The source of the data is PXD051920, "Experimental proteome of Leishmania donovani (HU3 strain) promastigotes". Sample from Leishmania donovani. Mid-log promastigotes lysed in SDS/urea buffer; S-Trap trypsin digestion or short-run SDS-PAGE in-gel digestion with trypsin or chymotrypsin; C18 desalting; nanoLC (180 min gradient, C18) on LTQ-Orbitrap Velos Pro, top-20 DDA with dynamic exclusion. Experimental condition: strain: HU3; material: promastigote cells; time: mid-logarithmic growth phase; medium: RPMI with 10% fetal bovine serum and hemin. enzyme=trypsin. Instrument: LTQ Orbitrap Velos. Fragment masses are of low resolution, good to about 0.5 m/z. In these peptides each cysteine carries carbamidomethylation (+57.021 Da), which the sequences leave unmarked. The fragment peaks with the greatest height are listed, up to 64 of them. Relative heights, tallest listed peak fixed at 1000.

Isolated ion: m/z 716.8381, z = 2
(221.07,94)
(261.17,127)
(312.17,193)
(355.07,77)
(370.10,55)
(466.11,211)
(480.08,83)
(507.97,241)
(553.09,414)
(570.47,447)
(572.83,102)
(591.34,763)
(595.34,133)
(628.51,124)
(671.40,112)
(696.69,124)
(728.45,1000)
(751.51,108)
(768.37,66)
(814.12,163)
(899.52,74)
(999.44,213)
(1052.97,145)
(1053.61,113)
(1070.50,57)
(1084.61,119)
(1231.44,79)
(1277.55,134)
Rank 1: TTCATAVHNQSSR (90%)
Modifications: only the fixed ones; Precursor error: +6.4 ppm; Share of listed intensity explained: 41%; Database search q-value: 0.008; Neutral mass: 1431.662 Da
Fragment assignments: {"y6": 728.45, "y5": 591.34, "y9": 999.44, "b10": 1084.61, "y10-NH3": 1053.61, "y10": 1070.50}